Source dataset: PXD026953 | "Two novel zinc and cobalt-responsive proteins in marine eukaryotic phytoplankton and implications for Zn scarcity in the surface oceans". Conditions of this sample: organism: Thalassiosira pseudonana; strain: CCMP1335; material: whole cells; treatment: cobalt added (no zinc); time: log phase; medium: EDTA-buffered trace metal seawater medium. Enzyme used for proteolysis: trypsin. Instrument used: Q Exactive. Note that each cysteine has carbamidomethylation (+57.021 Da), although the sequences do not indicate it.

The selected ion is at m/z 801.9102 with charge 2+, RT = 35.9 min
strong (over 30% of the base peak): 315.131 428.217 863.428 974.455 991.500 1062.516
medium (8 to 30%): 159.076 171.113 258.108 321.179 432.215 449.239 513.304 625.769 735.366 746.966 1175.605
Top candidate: IGEQLAQQTNAQSSK - 0.99
PTMs: none; Precursor mass error: +3.1 ppm; Matched intensity: 87%; Backbone bonds with an ion: 8 of 14; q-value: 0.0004; From protein: Methyltransferase type 11 domain-containing protein (THAPSDRAFT_2325, B8BU16); Measured neutral mass: 1601.806 Da
Annotation: 171.113 b(2); 258.108 int. EQ; 315.131 int. GEQ; 321.179 y(3); 428.217 b(4); 432.215 y(8)(2+); 449.239 y(4); 735.366 y(7); 863.428 y(8); 974.455 y(9)-NH3; 991.500 y(9); 1062.516 y(10); 1175.605 y(11)